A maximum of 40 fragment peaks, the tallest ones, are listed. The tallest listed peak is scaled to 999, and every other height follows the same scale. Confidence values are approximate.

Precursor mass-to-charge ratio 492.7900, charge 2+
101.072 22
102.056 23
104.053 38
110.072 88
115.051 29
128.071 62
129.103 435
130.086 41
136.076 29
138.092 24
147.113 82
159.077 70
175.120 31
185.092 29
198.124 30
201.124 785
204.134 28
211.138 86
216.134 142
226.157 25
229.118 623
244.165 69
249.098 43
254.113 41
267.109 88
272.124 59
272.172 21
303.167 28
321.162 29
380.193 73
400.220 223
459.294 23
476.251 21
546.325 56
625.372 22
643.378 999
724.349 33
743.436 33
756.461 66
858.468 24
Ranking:
1) DIIPSSKPK (99%)
Mass error: +0.3 ppm
From protein: Chromosomal replication initiator protein DnaA (dnaA, P05648)
Protein's organism: Bacillus subtilis
Measured neutral mass: 983.565 Da
Order not fixed by the main ion series: D1-I2, S6-K7
Ion assignments:
101.072 22 none
102.056 23 none
104.053 38 none
110.072 88 none
115.051 29 none
128.071 62 none
129.103 435 y(1)-18
130.086 41 y(1)-17
136.076 29 none
138.092 24 none
147.113 82 y(1)
159.077 70 none
175.120 31 none
185.092 29 internal PS
198.124 30 internal SK-18
201.124 785 a(2)
204.134 28 none
211.138 86 none
216.134 142 internal SK
226.157 25 y(2)-18
229.118 623 b(2)
244.165 69 y(2)
249.098 43 none
254.113 41 internal PSS-18
267.109 88 none
272.124 59 internal PSS
272.172 21 none
303.167 28 internal SSK
321.162 29 none
380.193 73 none
400.220 223 internal PSSK
459.294 23 y(4)
476.251 21 none
546.325 56 y(5)
625.372 22 y(6)-18
643.378 999 y(6)
724.349 33 none
743.436 33 none
756.461 66 y(7)
858.468 24 none

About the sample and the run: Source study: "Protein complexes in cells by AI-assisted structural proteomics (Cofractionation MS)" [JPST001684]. Organism of origin: Bacillus subtilis subsp. subtilis str. 168. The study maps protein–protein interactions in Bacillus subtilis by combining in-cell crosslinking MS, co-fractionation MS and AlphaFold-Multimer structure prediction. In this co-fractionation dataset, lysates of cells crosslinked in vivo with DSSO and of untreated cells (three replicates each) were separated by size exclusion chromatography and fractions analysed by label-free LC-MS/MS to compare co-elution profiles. Sample details: strain: 168. The digest was prepared with trypsin. Data acquired on Q Exactive.